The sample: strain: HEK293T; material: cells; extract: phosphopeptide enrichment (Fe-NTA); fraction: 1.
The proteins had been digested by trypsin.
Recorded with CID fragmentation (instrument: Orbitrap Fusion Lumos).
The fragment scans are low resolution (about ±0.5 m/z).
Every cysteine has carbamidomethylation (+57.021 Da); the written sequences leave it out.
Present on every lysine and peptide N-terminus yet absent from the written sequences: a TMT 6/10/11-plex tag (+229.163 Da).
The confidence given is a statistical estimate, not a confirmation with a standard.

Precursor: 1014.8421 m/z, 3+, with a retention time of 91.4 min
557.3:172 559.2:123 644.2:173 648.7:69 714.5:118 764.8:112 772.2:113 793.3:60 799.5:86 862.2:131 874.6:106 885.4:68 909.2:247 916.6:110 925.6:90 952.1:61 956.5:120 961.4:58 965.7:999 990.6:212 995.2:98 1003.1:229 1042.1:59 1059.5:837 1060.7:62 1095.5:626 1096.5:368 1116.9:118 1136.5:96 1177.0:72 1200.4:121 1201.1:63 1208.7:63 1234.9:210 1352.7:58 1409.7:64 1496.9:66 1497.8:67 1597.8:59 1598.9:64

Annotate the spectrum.
y5 (557.3), y6 (644.2), y7 (772.2), y8 (885.4), y10 (1095.5), y11 (1208.7), y12²⁺ (648.7), y13 (1352.7), y14 (1409.7), y15 (1496.9), y16 (1597.8), y16²⁺ (799.5), y21²⁺ (1042.1), b3 (559.2), b5 (793.3), b15²⁺ (874.6), b20²⁺ (1136.5), b21²⁺ (1200.4), b17-H3PO4²⁺ (925.6), b16-NH3²⁺ or b16-H2O²⁺ (909.2), b17-H2O²⁺ or b17-NH3²⁺ (965.7), y22-NH3²⁺ or y22-H2O²⁺ (1116.9), b22-H2O²⁺ or b22-NH3²⁺ (1234.9), y10 iso1 (1096.5), y15 iso1 (1497.8), y16 iso1 (1598.9)

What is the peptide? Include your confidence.
- NSQPHS(ph)PTSSLTSGGSLPLLQSPPSTR (confidence 0.85)
- something else (confidence 0.15)

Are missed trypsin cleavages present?
Count: 0.